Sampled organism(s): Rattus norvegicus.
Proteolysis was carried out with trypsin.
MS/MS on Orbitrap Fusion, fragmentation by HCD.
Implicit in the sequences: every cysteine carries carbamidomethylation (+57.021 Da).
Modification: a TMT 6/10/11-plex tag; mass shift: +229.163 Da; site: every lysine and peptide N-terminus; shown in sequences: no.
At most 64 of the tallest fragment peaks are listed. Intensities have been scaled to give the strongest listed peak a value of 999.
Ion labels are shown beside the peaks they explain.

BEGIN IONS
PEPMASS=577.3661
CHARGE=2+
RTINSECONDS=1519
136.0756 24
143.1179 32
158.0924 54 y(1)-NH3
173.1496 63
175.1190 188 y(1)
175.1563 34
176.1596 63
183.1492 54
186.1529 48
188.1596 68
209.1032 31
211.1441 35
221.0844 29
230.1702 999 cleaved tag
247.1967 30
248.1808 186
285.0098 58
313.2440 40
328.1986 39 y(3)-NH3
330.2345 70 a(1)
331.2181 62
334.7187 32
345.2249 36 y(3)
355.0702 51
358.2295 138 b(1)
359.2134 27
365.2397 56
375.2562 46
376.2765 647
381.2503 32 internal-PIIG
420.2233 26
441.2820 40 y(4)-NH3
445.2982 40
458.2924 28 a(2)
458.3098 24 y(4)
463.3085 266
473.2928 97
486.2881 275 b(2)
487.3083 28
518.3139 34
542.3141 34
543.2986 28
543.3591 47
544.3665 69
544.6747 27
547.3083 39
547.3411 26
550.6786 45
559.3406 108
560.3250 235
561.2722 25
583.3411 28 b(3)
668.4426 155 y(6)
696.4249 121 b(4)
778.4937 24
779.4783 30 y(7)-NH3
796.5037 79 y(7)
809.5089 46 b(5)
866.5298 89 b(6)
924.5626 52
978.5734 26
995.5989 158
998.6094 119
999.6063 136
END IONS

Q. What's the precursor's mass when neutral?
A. Using (m/z − 1.00728) × 2, the mass is 1152.718 Da.

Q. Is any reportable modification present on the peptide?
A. No, none to report.

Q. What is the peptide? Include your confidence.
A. QQPIIGIR
How sure: 99%

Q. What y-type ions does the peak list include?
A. y1, y3, y4, y6 and y7.